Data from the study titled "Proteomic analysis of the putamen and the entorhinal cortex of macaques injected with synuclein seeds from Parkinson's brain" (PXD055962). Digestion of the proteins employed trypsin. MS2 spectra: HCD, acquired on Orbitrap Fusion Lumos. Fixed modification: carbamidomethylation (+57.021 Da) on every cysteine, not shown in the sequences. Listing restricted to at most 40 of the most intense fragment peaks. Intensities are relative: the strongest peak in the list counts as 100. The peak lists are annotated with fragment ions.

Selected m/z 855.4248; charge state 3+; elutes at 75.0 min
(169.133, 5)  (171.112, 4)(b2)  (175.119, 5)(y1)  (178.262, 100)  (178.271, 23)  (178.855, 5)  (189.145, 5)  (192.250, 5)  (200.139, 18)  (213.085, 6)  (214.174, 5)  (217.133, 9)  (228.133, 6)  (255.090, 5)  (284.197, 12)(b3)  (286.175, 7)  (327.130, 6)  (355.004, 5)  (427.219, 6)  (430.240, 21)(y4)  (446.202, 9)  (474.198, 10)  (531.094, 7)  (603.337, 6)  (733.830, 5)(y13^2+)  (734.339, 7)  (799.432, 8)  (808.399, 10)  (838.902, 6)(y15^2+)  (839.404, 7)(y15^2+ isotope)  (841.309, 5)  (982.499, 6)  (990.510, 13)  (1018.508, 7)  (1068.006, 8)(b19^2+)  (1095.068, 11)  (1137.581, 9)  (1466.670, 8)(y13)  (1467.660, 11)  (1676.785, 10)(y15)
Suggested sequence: GLLFPVCTPLPVEGELCHDPASR
Assignment confidence: good, 90%
PTMs: only the fixed ones; Molecular formula: C113H178N30O34S2; Calculated mass: 2563.2563 Da; Mass error: -1.5 ppm; Share of listed intensity explained: 21%; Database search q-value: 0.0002; Protein match: Dickkopf-related protein 3 (DKK3, A0A096MRE6); Location: 321-343; Observed mass: 2563.253 Da; Order not shown by the fragments: G1-L2, F4-T8, P9-L10, P11-D19, P20-S22